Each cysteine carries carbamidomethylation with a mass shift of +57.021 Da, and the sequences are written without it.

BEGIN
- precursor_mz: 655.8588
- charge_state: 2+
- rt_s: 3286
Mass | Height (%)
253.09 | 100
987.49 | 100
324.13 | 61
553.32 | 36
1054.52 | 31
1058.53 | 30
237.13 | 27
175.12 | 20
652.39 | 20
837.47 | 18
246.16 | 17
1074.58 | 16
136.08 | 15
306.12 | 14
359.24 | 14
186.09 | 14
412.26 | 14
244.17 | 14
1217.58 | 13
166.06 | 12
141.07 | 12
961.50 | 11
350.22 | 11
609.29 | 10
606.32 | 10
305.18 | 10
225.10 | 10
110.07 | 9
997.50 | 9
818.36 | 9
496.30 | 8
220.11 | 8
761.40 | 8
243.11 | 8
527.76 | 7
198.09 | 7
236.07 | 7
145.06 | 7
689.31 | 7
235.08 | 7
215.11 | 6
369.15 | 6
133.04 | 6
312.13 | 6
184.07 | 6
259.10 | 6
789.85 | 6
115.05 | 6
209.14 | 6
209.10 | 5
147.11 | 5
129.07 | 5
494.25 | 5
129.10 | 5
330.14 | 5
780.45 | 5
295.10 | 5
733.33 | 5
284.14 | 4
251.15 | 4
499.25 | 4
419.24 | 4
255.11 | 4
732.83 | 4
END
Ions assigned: 147.11: y1 +K | 244.17: y2 +P | 412.26: y4 +PA | 961.50: y9 | 1074.58: y10 +L | 606.32: y11 2+ +H | 237.13: b2 +VH | 350.22: b3 +L | 129.10: y1-H2O | 419.24: b4-H2O | 209.14: a2 | 110.07: immonium H | 136.08: immonium Y
Match: VHLSELGYPAPK
Match confidence: 0.99
Mods: none
Formula: C61H95N15O17
Monoisotopic mass: 1309.7030 Da
Explained intensity: 16%
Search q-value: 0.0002
Order not shown by the fragments: S4-Y8, P9-A10
Apparently also in the isolation window: GGAGSGGGSCYGCGQVGHLAR (3+, m/z 655.62): 115.05: b2 | 175.12: y1 | 186.09: b3 | 243.11: b4 | 246.16: y2 | 330.14: b5 | 359.24: y3 | 496.30: y4 | 553.32: y5 | 652.39: y6 | 780.45: y7 | 837.47: y8 | 997.50: y9 | 1054.52: y10 | 1217.58: y11

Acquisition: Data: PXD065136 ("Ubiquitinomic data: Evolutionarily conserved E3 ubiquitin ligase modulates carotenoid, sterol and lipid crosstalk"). Origin (species): Phaffia rhodozyma. Conditions of this sample: strain: CBS 6938; genotype: wild type; material: cells; time: 12 h culture; extract: K-ε-GG ubiquitin remnant peptide enrichment. Protease: trypsin. Acquired on Q Exactive HF-X with HCD.